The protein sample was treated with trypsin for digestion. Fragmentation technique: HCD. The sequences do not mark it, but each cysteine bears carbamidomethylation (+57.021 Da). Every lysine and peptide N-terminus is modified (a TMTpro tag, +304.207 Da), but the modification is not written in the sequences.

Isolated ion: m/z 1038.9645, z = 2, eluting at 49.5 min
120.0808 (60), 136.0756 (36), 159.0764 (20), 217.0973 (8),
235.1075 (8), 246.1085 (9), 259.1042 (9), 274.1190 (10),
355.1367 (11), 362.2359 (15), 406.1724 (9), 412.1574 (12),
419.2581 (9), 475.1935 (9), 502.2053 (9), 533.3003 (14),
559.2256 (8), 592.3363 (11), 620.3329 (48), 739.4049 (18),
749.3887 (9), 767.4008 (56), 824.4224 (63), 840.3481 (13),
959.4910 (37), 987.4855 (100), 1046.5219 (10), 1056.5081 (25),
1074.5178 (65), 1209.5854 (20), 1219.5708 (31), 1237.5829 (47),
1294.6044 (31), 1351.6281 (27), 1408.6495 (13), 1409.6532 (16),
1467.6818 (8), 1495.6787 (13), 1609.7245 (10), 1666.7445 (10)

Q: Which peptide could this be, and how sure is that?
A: GGGGSFGYSYGGGSGGGFSAS
Assignment confidence: very strong
Alternatives: none

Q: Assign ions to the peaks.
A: {"y11": 840.3481, "b1 +G": 362.2359, "b2 +G": 419.2581, "b4 +GG": 533.3003, "b5 +S": 620.3329, "b6 +F": 767.4008, "b7 +G": 824.4224, "b8 +Y": 987.4855, "b9 +S": 1074.5178, "b10 +Y": 1237.5829, "b11 +G": 1294.6044, "b12 +G": 1351.6281, "b13 +G": 1408.6495, "b14 +S": 1495.6787, "b16 +GG": 1609.7245, "b17 +G": 1666.7445, "y2-H2O": 159.0764, "y3-H2O": 246.1085, "b6-H2O": 749.3887, "b9-H2O": 1056.5081, "b10-H2O": 1219.5708, "a5": 592.3363, "a6": 739.4049, "a8": 959.4910, "a9": 1046.5219, "a10": 1209.5854, "a14": 1467.6818, "internal-SF-H2O": 217.0973, "internal-SF": 235.1075, "internal-GGGS": 259.1042, "Imm-F": 120.0808, "Imm-Y": 136.0756, "b13 iso1": 1409.6532}